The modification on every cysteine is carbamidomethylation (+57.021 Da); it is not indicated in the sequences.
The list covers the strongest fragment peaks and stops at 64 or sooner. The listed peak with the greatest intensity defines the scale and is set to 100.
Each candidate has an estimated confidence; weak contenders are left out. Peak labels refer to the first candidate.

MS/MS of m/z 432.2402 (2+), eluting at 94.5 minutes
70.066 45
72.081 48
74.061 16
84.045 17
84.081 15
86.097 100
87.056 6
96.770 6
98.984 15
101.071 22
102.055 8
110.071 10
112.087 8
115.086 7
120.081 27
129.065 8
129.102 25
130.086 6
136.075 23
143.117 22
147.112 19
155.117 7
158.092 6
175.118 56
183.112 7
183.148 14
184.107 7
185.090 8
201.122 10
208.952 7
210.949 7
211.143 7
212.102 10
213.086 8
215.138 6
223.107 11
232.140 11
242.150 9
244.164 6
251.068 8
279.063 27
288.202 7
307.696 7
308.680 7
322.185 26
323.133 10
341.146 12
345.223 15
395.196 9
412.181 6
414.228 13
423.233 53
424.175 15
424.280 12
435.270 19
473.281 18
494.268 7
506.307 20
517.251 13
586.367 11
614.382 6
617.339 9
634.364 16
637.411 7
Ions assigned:
m/z 84.045: immonium Q-NH3
m/z 86.097: immonium L/I
m/z 101.071: immonium Q
m/z 112.087: immonium R-NH3
m/z 120.081: immonium F
m/z 158.092: y1-NH3
m/z 175.118: y1
m/z 201.122: a2
m/z 288.202: y2
m/z 435.270: y3
m/z 506.307: y4
m/z 617.339: y5-NH3
m/z 634.364: y5
Best candidate: IDQAFIR picked at isotope +1
Probability correct: 80%
Runners-up: GALQVGYR, probability 15%
Neutral mass: 862.466 Da (M+1 peak)

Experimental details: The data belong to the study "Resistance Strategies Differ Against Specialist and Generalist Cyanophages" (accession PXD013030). Sample details: organism: Synechococcus; treatment: cyanophage infection. The sample was digested using trypsin. Recorded with HCD fragmentation (instrument: Q Exactive).